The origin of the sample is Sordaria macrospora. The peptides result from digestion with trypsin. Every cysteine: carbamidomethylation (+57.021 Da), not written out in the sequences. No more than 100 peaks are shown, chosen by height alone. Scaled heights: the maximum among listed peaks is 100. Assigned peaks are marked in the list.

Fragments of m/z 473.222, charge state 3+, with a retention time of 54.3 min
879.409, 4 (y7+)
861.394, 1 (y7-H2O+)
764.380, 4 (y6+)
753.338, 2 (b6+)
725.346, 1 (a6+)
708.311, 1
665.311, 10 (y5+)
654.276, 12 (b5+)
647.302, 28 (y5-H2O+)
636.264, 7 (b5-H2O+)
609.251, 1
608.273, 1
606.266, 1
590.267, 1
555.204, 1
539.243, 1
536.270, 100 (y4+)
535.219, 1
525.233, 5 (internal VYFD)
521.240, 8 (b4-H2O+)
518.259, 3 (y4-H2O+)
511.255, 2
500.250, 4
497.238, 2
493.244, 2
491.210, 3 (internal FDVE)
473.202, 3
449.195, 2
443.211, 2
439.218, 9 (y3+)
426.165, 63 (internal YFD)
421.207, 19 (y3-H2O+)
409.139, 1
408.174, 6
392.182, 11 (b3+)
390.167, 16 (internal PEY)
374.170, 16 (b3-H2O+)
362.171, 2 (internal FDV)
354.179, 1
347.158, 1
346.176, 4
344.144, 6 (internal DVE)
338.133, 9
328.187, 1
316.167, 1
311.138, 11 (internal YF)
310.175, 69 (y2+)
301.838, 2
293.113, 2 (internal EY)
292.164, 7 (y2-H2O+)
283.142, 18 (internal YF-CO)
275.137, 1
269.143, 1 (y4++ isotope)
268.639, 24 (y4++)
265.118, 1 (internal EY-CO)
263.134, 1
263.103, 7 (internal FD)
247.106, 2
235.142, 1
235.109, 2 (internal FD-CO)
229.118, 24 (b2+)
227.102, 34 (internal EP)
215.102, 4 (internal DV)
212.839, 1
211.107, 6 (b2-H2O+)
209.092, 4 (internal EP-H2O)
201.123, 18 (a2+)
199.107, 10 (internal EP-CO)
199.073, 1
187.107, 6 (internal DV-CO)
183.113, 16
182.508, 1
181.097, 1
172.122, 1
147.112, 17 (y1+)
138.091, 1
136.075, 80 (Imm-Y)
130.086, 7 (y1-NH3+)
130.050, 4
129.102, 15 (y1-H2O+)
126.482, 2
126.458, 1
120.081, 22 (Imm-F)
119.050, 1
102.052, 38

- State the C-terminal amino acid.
  Lysine, K.

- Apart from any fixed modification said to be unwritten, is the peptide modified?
  Nope.

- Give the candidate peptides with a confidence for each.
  {"EVYFDVEPEYK": "99%"}

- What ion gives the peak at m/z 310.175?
  That peak, m/z 310.175, is y2+: the last 2 residues (YK), charge 1+.

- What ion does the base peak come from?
  mz=536.270; ion=y4+; description=the last 4 residues (PEYK), charge 1+